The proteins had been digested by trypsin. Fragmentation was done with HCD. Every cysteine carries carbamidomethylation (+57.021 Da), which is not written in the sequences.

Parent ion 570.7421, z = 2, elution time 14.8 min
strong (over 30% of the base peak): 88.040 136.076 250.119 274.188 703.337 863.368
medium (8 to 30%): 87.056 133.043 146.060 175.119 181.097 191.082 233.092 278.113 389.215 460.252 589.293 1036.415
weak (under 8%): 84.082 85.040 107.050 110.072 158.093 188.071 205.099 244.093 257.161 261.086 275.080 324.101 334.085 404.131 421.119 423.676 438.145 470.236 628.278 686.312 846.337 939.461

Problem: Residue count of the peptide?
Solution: The peptide is 9 residues long.

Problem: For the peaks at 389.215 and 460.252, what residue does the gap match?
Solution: That is a gap of 71.037, so it matches alanine (A) (residue mass 71.037).

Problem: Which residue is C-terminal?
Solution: Arginine, written R.

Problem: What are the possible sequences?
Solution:
1. NYCNEADVR: 0.99

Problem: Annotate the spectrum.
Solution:
175.119 y_1
274.188 y_2
389.215 y_3
460.252 y_4
589.293 y_5
703.337 y_6
863.368 y_7
278.113 b_2
438.145 b_3
158.093 y_1-17
257.161 y_2-17
686.312 y_6-17
846.337 y_7-17
423.676 y_7-17^2
261.086 b_2-17
421.119 b_3-17
87.056 a_1
250.119 a_2
244.093 internal NE
275.080 internal CN
324.101 internal YC
88.040 D immonium
133.043 C(cam) immonium
136.076 Y immonium

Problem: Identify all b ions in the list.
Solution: b2 and b3.

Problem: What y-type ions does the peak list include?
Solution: y1, y2, y3, y4, y5, y6 and y7.

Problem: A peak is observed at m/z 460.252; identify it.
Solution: The peak at m/z 460.252 is the ion y_4, which here means the last 4 residues (ADVR), charge 1+.

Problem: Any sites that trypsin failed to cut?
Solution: Missed sites: 0.